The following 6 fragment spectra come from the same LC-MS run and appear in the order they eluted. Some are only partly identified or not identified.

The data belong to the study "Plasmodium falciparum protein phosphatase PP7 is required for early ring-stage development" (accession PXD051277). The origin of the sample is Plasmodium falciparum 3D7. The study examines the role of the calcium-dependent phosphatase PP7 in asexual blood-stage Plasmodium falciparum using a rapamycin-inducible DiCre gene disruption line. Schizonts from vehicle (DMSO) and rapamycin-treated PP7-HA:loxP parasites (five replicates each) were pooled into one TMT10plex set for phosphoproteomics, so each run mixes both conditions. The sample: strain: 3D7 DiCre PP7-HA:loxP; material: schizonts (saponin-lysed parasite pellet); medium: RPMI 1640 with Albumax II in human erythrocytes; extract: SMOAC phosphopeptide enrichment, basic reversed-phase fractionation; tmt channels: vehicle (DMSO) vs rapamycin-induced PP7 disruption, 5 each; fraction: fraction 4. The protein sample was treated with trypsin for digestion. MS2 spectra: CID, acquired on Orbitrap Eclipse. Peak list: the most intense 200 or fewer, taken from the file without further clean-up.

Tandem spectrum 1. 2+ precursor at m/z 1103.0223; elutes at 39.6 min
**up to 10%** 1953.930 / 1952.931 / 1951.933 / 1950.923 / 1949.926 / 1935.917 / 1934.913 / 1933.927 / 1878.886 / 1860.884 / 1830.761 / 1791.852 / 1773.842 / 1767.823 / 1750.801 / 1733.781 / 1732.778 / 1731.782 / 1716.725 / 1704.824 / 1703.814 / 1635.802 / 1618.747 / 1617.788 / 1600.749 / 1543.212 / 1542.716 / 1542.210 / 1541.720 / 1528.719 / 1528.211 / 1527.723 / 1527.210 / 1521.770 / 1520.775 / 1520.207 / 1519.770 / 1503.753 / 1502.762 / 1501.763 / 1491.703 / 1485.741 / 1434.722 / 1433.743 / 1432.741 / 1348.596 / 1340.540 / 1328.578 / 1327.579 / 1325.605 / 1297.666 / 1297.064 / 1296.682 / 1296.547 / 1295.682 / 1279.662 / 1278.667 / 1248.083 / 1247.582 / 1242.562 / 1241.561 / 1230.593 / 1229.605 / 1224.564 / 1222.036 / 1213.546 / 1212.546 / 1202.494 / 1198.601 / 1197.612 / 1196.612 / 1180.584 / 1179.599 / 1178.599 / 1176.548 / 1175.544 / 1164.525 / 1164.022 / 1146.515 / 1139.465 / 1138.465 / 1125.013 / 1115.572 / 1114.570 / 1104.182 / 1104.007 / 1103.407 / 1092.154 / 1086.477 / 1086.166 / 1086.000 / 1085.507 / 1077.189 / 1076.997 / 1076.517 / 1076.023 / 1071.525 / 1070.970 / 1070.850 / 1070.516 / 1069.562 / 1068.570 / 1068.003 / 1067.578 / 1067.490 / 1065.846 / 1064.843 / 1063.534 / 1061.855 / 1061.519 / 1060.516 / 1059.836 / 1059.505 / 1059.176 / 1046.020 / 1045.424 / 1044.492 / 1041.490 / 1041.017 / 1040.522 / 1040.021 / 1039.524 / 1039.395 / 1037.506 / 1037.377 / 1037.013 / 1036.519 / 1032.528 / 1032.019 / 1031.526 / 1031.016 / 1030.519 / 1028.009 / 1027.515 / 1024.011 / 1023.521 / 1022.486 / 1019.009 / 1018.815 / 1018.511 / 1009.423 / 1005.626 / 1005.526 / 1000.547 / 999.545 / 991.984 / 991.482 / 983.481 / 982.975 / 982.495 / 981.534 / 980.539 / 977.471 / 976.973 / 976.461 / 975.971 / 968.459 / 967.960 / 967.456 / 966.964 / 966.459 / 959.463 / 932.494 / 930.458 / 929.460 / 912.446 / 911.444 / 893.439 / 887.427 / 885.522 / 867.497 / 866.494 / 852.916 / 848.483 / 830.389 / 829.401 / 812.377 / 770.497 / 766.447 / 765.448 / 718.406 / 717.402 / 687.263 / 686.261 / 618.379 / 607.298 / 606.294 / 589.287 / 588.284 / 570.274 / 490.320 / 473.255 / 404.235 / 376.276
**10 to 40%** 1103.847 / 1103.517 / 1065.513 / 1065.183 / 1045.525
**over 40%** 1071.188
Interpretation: (tmt)-S(ph)SSNSHVESNTFQNK(tmt) at M+1 (less likely); alternatively (tmt)-SSSNS(ph)HVESNTFQNK(tmt) at M+1 (less likely); alternatively (tmt)-SS(ph)SNSHVESNTFQNK(tmt) at M+1 (less likely); alternatively (tmt)-SSS(ph)NSHVESNTFQNK(tmt) at M+1 (less likely)
Same sequence; the site is what is uncertain.
Measured neutral mass: 2204.030 Da (M+1 peak)
What each peak is, taking the likeliest candidate: 376.276 is y1; 473.255 is b3-H3PO4; 490.320 is y2; 618.379 is y3; 765.448 is y4; 766.447 is y4+i; 848.483 is y5-H2O; 866.494 is y5; 867.497 is y5+i; 980.539 is y6; 981.534 is y6+i; 1067.578 is y7; 1178.599 is y8-H2O; 1179.599 is y8-NH3; 1196.612 is y8; 1197.612 is y8+i; 1278.667 is y9-NH3; 1279.662 is y9-NH3+i; 1295.682 is y9; 1296.682 is y9+i; 1432.741 is y10; 1433.743 is y10+i; 1501.763 is y11-H2O; 1502.762 is y11-NH3; 1503.753 is y11-NH3+i; 1519.770 is y11; 1520.775 is y11+i; 1521.770 is y11+2i; 1703.814 is y13-NH3; 1704.824 is y13-NH3+i

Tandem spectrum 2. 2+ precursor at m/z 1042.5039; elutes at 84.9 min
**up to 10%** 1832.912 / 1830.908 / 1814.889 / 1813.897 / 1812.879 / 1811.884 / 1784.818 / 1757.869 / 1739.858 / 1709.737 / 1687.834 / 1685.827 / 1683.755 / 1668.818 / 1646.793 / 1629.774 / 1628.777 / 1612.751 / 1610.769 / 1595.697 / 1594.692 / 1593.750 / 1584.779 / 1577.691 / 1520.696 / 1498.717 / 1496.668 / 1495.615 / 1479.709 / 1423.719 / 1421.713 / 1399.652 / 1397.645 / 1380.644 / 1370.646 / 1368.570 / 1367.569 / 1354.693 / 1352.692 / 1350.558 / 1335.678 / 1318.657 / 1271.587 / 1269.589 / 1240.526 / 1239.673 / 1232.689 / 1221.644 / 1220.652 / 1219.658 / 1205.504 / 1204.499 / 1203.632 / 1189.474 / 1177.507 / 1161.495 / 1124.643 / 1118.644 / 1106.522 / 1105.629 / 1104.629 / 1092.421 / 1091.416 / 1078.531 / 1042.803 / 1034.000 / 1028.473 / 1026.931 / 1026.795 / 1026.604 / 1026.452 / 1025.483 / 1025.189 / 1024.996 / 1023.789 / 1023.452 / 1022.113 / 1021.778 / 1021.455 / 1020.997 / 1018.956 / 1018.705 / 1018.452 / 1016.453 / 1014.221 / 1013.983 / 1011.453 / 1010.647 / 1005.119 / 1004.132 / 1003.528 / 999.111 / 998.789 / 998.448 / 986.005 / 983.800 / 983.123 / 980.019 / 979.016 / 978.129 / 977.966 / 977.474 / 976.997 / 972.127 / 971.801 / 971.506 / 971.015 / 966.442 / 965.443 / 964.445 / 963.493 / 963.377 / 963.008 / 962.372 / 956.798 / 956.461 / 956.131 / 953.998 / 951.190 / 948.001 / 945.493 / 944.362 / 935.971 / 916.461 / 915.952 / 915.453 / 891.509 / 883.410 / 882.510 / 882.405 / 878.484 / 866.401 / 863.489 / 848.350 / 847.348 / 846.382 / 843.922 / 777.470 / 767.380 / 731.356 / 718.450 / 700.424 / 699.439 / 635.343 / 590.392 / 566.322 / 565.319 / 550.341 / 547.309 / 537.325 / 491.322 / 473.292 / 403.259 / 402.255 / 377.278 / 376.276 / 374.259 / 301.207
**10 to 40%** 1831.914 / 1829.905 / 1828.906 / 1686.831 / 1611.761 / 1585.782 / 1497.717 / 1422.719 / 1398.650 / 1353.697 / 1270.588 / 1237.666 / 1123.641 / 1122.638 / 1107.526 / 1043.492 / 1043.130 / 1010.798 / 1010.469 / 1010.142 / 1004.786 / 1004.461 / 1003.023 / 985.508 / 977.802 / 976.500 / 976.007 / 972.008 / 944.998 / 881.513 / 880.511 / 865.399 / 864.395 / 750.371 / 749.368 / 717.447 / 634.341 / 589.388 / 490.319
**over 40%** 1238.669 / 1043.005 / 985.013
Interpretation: (tmt)-ATYS(ph)DDEIYQVNK(tmt) (almost certain)
Measured neutral mass: 2082.993 Da
Peptide ends: one end was not made by the enzyme
What each peak is: 301.207 is b1; 374.259 is a2; 376.276 is y1; 377.278 is y1+i; 402.255 is b2; 403.259 is b2+i; 473.292 is y2-NH3; 490.319 is y2; 491.322 is y2+i; 537.325 is a3; 547.309 is b3-H2O; 565.319 is b3; 566.322 is b3+i; 589.388 is y3; 590.392 is y3+i; 634.341 is b4-H3PO4; 635.343 is b4-H3PO4+i; 699.439 is y4-H2O; 700.424 is y4-NH3; 717.447 is y4; 718.450 is y4+i; 749.368 is b5-H3PO4; 750.371 is b5-H3PO4+i; 847.348 is b5; 848.350 is b5+i; 863.489 is y5-NH3; 864.395 is b6-H3PO4; 865.399 is b6-H3PO4+i; 866.401 is b6-H3PO4+2i; 880.511 is y5; 881.513 is y5+i; 882.510 is y5+2i; 944.362 is b6-H2O; 962.372 is b6; 963.377 is b6+i; 1034.000 is precursor-NH3^2; 1091.416 is b7; 1092.421 is b7+i; 1104.629 is y7-H2O; 1105.629 is y7-H2O+i; 1106.522 is b8-H3PO4; 1122.638 is y7; 1204.499 is b8; 1205.504 is b8+i; 1219.658 is y8-H2O; 1237.666 is y8; 1269.589 is b9-H3PO4; 1270.588 is b9-H3PO4+i; 1271.587 is b9-H3PO4+2i; 1352.692 is y9; 1353.697 is y9+i; 1354.693 is y9+2i; 1367.569 is b9; 1397.645 is b10-H3PO4; 1421.713 is y10-H3PO4; 1495.615 is b10; 1584.779 is y11-H3PO4; 1594.692 is b11; 1610.769 is b12-H3PO4; 1685.827 is y12-H3PO4

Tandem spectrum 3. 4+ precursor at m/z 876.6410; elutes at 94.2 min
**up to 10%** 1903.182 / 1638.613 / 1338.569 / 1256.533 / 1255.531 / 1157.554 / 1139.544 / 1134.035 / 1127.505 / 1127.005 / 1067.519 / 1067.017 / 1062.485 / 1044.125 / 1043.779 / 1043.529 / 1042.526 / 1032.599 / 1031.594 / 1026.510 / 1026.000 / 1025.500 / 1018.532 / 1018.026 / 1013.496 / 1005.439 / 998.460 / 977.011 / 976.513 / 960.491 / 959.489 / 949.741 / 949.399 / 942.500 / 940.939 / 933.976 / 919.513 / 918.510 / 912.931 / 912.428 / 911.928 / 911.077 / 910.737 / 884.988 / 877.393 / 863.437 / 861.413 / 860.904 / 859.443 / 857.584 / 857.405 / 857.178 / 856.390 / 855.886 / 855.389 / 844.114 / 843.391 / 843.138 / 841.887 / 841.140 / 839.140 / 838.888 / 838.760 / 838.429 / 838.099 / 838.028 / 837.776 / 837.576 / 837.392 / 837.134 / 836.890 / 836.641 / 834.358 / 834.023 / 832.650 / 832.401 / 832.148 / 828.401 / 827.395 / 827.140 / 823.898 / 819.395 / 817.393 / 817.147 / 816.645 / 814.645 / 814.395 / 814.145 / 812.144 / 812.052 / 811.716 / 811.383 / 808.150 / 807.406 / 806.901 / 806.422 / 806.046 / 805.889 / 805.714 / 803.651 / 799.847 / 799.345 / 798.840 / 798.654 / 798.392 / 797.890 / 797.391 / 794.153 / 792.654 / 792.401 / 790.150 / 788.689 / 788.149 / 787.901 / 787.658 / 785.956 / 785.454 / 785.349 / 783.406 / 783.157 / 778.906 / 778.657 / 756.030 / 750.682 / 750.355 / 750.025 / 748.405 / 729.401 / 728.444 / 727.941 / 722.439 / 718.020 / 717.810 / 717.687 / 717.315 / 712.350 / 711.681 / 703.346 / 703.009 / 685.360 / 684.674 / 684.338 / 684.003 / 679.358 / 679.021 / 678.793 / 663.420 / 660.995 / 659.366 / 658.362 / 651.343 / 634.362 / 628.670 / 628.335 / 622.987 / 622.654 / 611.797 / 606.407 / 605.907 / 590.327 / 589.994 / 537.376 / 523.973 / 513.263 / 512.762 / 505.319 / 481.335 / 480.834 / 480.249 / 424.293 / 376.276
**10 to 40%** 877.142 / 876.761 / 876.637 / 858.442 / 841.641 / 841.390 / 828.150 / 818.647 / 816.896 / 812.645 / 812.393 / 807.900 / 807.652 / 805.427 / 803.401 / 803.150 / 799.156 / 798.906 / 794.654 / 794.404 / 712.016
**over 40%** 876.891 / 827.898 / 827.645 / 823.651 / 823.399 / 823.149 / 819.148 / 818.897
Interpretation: (tmt)-ELADAETT(ph)DTS(ph)DS(ph)EDEDHIINK(tmt)K(tmt) (about even); alternatively (tmt)-ELADAETTDT(ph)S(ph)DS(ph)EDEDHIINK(tmt)K(tmt) (less likely); alternatively (tmt)-ELADAET(ph)TDTS(ph)DS(ph)EDEDHIINK(tmt)K(tmt) (less likely); alternatively (tmt)-ELADAETT(ph)DT(ph)S(ph)DSEDEDHIINK(tmt)K(tmt) (less likely)
Same sequence; the site is what is uncertain.
Measured neutral mass: 3502.535 Da
What each peak is, taking the likeliest candidate: 376.276 is y1; 424.293 is y3^2; 480.834 is y4^2; 481.335 is y4^2+i; 523.973 is y9^3; 537.376 is y5^2; 605.907 is y6^2; 606.407 is y6^2+i; 622.654 is y11^3; 622.987 is y11^3+i; 658.362 is b4; 659.366 is b4+i; 660.995 is y12^3; 663.420 is y7^2; 727.941 is y8^2; 728.444 is y8^2+i; 729.401 is b5; 785.454 is y9^2; 785.956 is y9^2+i; 788.689 is y15^3; 858.442 is b6; 859.443 is b6+i; 876.637 is precursor^4; 876.891 is precursor^4+i; 877.142 is precursor^4+2i; 877.393 is precursor^4+3i; 949.399 is y19^3; 949.741 is y19^3+i; 959.489 is b7; 960.491 is b7+i; 1025.500 is y13-H3PO4^2; 1026.000 is y13-H3PO4^2+i; 1026.510 is y13-H3PO4^2+2i; 1042.526 is b8-H3PO4; 1043.529 is b8-H3PO4+i; 1157.554 is b9-H3PO4; 1255.531 is b9; 1256.533 is b9+i; 1338.569 is b10-H2O; 1638.613 is b12

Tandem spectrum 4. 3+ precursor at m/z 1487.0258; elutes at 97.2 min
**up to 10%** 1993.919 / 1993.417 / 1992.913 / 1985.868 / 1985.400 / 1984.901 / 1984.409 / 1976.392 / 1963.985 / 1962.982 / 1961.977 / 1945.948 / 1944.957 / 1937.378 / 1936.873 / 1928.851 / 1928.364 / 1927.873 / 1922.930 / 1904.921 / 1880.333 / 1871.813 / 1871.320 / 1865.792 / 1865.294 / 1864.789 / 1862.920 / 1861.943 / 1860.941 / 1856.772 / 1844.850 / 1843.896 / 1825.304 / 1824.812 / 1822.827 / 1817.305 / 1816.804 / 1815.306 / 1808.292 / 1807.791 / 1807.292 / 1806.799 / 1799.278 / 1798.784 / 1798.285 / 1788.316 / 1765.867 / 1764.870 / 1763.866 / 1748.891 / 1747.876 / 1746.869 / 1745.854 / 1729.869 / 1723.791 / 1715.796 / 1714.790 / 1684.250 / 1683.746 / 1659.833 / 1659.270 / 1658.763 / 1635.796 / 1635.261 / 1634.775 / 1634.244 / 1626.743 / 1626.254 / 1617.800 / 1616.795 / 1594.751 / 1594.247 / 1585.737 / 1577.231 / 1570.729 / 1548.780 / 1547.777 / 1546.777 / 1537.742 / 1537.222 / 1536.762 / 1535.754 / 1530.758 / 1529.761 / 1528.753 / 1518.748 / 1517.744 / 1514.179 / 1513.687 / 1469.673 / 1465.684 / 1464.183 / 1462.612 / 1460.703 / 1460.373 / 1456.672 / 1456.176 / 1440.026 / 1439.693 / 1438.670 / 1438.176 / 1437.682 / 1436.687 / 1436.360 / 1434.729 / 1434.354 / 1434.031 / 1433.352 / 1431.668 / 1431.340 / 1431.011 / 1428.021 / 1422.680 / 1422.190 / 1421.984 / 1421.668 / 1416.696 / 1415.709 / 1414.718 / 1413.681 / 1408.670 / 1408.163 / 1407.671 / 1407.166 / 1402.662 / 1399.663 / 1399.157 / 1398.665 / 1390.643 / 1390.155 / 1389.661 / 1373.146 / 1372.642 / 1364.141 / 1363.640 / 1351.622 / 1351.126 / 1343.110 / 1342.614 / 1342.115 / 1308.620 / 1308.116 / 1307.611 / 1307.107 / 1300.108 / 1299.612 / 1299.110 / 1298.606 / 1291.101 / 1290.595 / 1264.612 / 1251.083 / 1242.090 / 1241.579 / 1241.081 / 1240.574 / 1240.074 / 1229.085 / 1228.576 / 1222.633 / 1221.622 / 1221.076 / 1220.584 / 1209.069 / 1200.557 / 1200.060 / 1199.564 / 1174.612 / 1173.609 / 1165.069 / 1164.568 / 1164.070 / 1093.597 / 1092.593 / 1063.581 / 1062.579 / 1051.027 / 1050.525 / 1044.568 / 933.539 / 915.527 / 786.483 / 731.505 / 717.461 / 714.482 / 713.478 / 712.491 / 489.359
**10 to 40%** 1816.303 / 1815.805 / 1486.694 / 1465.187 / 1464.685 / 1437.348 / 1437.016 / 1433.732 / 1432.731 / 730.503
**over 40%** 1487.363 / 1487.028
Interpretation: (tmt)-ARIFSEEENTEVES(ph)AENNHTNSLNPNESC(cam)DQIIK(tmt) at M+2 (highly likely)
Measured neutral mass: 4458.056 Da (M+2 peak)
What each peak is: 489.359 is y2; 712.491 is y4-H2O; 713.478 is y4-NH3; 714.482 is y4-NH3+i; 717.461 is b4; 730.503 is y4; 731.505 is y4+i; 786.483 is b5-H2O; 915.527 is b6-H2O; 933.539 is b6; 1044.568 is b7-H2O; 1062.579 is b7; 1063.581 is b7+i; 1092.593 is y7; 1093.597 is y7+i; 1164.070 is y18^2; 1164.568 is y18^2+i; 1165.069 is y18^2+2i; 1173.609 is b8-H2O; 1174.612 is b8-H2O+i; 1199.564 is b19-H3PO4^2; 1200.060 is b19-H3PO4^2+i; 1200.557 is b19-H3PO4^2+2i; 1221.622 is y8; 1222.633 is y8+i; 1228.576 is y19^2; 1229.085 is y19^2+i; 1298.606 is y21-H3PO4^2; 1299.110 is y21-H3PO4^2+i; 1299.612 is y21-H3PO4^2+2i; 1300.108 is y21-H3PO4^2+3i; 1307.107 is b21-H3PO4^2; 1307.611 is b21-H3PO4^2+i; 1308.116 is b21-H3PO4^2+2i; 1308.620 is b21-H3PO4^2+3i; 1407.166 is b23-H3PO4^2; 1407.671 is b23-H3PO4^2+i; 1408.163 is b23-H3PO4^2+2i; 1408.670 is b23-H3PO4^2+3i; 1414.718 is y10-H2O; 1415.709 is y10-NH3; 1432.731 is y10; 1433.732 is y10+i; 1434.729 is y10+2i; 1464.183 is b24-H3PO4^2; 1464.685 is b24-H3PO4^2+i; 1465.187 is b24-H3PO4^2+2i; 1465.684 is b24-H3PO4^2+3i; 1517.744 is b11-H2O; 1518.748 is b11-NH3; 1528.753 is y11-H2O; 1529.761 is y11-NH3; 1530.758 is y11-NH3+i; 1535.754 is b11; 1536.762 is b11+i; 1546.777 is y11; 1547.777 is y11+i; 1548.780 is y11+2i; 1616.795 is b12-H2O; 1617.800 is b12-NH3; 1634.244 is b27-H3PO4^2; 1659.833 is y12; 1729.869 is y13-NH3; 1745.854 is b13-H2O; 1746.869 is y13; 1747.876 is y13+i; 1748.891 is y13+2i; 1763.866 is b13; 1764.870 is b13+i; 1765.867 is b13+2i; 1798.285 is b29-NH3^2; 1798.784 is b29-NH3^2+i; 1799.278 is b29-NH3^2+2i; 1806.799 is b29^2; 1807.292 is b29^2+i; 1807.791 is b29^2+2i; 1808.292 is b29^2+3i; 1815.306 is b30-H3PO4^2; 1815.805 is b30-H3PO4^2+i; 1816.303 is b30-H3PO4^2+2i; 1816.804 is b30-H3PO4^2+3i; 1843.896 is y14-NH3; 1860.941 is y14; 1861.943 is y14+i; 1944.957 is y15-NH3; 1945.948 is y15-NH3+i; 1961.977 is y15; 1962.982 is y15+i; 1963.985 is y15+2i

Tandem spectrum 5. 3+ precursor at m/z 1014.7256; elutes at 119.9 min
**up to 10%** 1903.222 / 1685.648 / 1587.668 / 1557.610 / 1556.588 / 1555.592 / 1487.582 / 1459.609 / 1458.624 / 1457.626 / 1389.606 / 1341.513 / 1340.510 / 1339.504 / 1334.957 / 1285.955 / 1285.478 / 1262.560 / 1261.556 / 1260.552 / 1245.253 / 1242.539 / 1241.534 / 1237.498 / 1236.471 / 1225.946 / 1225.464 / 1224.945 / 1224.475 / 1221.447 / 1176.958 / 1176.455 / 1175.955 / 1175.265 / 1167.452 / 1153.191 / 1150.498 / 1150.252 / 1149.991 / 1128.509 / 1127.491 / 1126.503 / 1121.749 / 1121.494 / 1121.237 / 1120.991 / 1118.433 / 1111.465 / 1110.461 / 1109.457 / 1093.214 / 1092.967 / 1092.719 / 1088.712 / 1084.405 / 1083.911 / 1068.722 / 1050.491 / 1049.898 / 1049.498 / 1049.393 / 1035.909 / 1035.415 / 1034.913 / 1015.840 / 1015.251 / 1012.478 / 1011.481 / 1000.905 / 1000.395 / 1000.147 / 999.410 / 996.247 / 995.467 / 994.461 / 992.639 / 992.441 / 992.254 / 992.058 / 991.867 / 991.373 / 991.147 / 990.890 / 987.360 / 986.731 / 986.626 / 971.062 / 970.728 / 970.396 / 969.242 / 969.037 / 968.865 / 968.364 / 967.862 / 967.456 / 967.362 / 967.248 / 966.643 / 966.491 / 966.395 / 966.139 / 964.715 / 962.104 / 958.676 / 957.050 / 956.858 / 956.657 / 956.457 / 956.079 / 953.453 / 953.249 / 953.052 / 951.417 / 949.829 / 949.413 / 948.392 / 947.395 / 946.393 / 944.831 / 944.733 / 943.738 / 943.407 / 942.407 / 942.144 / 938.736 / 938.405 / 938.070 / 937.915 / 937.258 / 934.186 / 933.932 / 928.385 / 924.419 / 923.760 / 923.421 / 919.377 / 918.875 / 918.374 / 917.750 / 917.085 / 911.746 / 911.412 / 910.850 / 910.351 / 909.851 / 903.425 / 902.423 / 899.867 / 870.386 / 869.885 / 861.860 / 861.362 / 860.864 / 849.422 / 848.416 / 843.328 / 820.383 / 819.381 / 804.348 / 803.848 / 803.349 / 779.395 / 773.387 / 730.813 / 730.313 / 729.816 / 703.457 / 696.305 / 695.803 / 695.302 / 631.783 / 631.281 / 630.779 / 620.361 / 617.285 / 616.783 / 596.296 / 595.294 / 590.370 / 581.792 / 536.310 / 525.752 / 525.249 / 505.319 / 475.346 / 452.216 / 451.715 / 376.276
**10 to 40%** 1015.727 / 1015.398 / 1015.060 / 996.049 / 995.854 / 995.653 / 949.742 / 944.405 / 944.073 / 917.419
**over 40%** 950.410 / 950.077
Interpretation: (tmt)-SYDSHT(ph)FIES(ph)FDDYS(ph)C(cam)NEK(tmt) (highly likely); alternatively (tmt)-SYDS(ph)HTFIES(ph)FDDYS(ph)C(cam)NEK(tmt) (less likely)
Same sequence; the site is what is uncertain.
Measured neutral mass: 3041.155 Da
What each peak is, taking the likeliest candidate: 376.276 is y1; 451.715 is b6-H3PO4^2; 452.216 is b6-H3PO4^2+i; 505.319 is y2; 525.249 is b7-H3PO4^2; 525.752 is b7-H3PO4^2+i; 581.792 is b8-H3PO4^2; 595.294 is b3; 596.296 is b3+i; 630.779 is b8^2; 695.302 is b9^2; 695.803 is b9^2+i; 696.305 is b9^2+2i; 729.816 is b10-H3PO4^2; 779.395 is y4; 803.349 is b11-H3PO4^2; 803.848 is b11-H3PO4^2+i; 804.348 is b11-H3PO4^2+2i; 819.381 is b5; 820.383 is b5+i; 843.328 is b11-H2O^2; 848.416 is y5-H3PO4; 849.422 is y5-H3PO4+i; 860.864 is b12-H3PO4^2; 861.362 is b12-H3PO4^2+i; 861.860 is b12-H3PO4^2+2i; 902.423 is b6-H3PO4; 909.851 is b12^2; 918.374 is b13-H3PO4^2; 928.385 is y5-H2O; 946.393 is y5; 947.395 is y5+i; 948.392 is y5+2i; 967.362 is b13^2; 1000.395 is b6; 1011.481 is y6-H3PO4; 1012.478 is y6-H3PO4+i; 1049.498 is b7-H3PO4; 1109.457 is y6; 1110.461 is y6+i; 1111.465 is y6+2i; 1126.503 is y7-H3PO4; 1224.475 is y7; 1241.534 is y8-H3PO4; 1242.539 is y8-H3PO4+i; 1260.552 is b8; 1261.556 is b8+i; 1262.560 is b8+2i; 1339.504 is y8; 1340.510 is y8+i; 1341.513 is y8+2i; 1389.606 is b9; 1458.624 is b10-H3PO4; 1555.592 is y10-H3PO4; 1556.588 is b10; 1685.648 is b11-H2O

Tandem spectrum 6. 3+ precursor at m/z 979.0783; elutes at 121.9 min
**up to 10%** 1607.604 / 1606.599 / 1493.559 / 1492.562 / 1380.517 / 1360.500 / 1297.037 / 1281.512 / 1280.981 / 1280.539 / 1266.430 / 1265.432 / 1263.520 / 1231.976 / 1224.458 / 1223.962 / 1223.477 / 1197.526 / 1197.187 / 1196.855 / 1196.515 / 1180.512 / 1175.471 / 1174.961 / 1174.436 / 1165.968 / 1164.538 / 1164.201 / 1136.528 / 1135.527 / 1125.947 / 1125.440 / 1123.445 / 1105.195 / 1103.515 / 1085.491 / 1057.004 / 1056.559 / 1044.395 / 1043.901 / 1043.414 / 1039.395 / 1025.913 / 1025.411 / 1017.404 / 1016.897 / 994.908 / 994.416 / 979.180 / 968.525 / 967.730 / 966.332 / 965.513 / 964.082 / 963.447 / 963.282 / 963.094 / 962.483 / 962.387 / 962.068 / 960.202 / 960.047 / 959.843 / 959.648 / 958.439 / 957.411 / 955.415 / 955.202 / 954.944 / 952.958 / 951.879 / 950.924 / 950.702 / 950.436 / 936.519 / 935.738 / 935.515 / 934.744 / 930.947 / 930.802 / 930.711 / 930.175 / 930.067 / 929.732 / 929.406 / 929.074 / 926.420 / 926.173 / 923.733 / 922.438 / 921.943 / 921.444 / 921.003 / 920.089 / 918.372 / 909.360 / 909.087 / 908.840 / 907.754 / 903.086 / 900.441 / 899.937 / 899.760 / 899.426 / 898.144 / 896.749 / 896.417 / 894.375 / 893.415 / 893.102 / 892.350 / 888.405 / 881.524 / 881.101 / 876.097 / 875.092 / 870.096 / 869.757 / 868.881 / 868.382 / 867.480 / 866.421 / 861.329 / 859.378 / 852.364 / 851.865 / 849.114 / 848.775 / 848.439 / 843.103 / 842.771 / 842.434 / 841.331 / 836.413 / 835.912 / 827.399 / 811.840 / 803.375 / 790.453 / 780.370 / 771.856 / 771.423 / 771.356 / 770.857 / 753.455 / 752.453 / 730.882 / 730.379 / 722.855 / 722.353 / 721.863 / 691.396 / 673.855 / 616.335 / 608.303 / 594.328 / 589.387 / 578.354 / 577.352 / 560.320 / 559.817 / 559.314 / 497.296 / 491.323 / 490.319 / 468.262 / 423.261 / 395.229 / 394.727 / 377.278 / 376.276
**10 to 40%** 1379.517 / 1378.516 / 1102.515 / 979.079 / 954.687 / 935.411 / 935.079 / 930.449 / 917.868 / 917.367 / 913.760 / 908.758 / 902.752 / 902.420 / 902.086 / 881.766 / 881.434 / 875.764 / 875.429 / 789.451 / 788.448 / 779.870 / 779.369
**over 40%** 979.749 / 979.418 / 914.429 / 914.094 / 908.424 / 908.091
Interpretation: (tmt)-NTS(ph)NDS(ph)EQINNNLS(ph)FPNSNK(tmt) (about even); alternatively (tmt)-NT(ph)SNDS(ph)EQINNNLS(ph)FPNSNK(tmt) (about even)
Same sequence; the site is what is uncertain.
Measured neutral mass: 2934.213 Da
What each peak is, taking the likeliest candidate: 376.276 is y1; 377.278 is y1+i; 394.727 is y5^2; 395.229 is y5^2+i; 468.262 is y6^2; 490.319 is y2; 491.323 is y2+i; 559.314 is y8-H3PO4^2; 577.352 is y3; 578.354 is y3+i; 608.303 is y8^2; 616.335 is y9-H3PO4^2; 691.396 is y4; 722.353 is y10^2; 722.855 is y10^2+i; 730.379 is y11-H3PO4^2; 730.882 is y11-H3PO4^2+i; 770.857 is y11-NH3^2; 771.356 is y11-NH3^2+i; 771.423 is y5-NH3; 771.856 is y11-NH3^2+2i; 779.369 is y11^2; 779.870 is y11^2+i; 780.370 is y11^2+2i; 788.448 is y5; 789.451 is y5+i; 790.453 is y5+2i; 827.399 is y12-NH3^2; 835.912 is y12^2; 836.413 is y12^2+i; 841.331 is b5; 935.515 is y6; 936.519 is y6+i; 979.079 is precursor^3; 1039.395 is b7-H3PO4; 1085.491 is y7-NH3; 1102.515 is y7; 1103.515 is y7+i; 1265.432 is b8; 1266.430 is b8+i; 1280.539 is b9-H3PO4; 1360.500 is b9-H2O; 1378.516 is b9; 1379.517 is b9+i; 1380.517 is b9+2i; 1492.562 is b10; 1493.559 is b10+i; 1606.599 is b11; 1607.604 is b11+i